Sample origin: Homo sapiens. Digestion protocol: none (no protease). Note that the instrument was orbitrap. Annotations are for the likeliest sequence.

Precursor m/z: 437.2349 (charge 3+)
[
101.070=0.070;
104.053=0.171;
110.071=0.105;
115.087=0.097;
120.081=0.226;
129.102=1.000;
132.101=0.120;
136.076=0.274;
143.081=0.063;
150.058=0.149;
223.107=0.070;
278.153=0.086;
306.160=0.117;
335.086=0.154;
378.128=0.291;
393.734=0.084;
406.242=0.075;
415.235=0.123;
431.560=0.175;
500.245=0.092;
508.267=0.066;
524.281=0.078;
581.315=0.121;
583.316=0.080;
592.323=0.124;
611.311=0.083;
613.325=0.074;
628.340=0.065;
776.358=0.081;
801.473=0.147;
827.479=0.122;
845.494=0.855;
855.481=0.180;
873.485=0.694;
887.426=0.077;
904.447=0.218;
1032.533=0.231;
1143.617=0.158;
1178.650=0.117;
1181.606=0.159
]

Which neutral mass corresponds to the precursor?
With 1.00728 as the proton mass, (m/z − 1.00728) × 3 = 1308.683 Da.

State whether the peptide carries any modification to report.
None to report.

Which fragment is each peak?
150.058 y1 | 278.153 y2 | 406.242 y3 | 1181.606 y9 | 628.340 b5 | 904.447 b7 | 1032.533 b8 | 611.311 b5-NH3 | 306.160 b5-NH3++ | 887.426 b7-NH3 | 508.267 b8-NH3++ | 1143.617 b9-NH3 | 431.560 parent-NH3+++ | 378.128 int(DDF) | 500.245 int(LRDD) | 104.053 immonium M | 120.081 immonium F

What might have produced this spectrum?
  KLRDDFEKKM: secure, 99%

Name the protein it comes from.
Thyroid hormone receptor-associated protein 3 (THRAP3, Q9Y2W1), residues 413 to 422.

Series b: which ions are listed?
b5, b7 and b8.

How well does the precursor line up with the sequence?
Calculation gives m/z 437.2359, hence an error of -2.4 ppm.